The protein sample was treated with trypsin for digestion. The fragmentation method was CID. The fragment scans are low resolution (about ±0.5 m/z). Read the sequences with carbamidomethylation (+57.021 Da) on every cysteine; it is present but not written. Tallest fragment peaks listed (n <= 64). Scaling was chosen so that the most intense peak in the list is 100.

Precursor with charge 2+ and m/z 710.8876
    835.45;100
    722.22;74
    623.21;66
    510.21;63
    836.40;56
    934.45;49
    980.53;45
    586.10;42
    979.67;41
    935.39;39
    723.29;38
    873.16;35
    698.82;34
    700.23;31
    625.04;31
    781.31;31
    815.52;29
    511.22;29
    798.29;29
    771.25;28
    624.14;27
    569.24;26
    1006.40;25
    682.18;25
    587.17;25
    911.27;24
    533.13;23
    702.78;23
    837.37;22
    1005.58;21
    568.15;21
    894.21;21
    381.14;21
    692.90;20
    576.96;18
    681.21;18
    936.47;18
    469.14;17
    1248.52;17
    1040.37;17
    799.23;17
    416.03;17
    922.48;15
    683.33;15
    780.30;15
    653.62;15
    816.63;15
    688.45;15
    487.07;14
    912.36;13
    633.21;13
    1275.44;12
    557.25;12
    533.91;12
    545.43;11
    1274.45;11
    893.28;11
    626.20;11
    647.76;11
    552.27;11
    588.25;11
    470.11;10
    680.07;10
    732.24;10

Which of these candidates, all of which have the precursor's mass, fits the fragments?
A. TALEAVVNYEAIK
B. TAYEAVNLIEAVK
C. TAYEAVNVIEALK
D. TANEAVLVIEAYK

The answer is TANEAVLVIEAYK, option D.

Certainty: 0.99
Marked peaks: 381.14 = y3, 416.03 = b4, 469.14 = b5-18, 487.07 = b5, 510.21 = y4, 511.22 = y4 iso1, 569.24 = b6-17, 586.10 = b6, 623.21 = y5, 624.14 = y5 iso1, 625.04 = y11(2+), 681.21 = b7-18, 682.18 = b7-17, 722.22 = y6, 723.29 = y6 iso1, 780.30 = b8-18, 798.29 = b8, 799.23 = b8 iso1, 835.45 = y7, 836.40 = y7 iso1, 911.27 = b9, 912.36 = b9 iso1, 934.45 = y8, 1005.58 = y9, 1040.37 = b10, 1248.52 = y11, 1274.45 = b12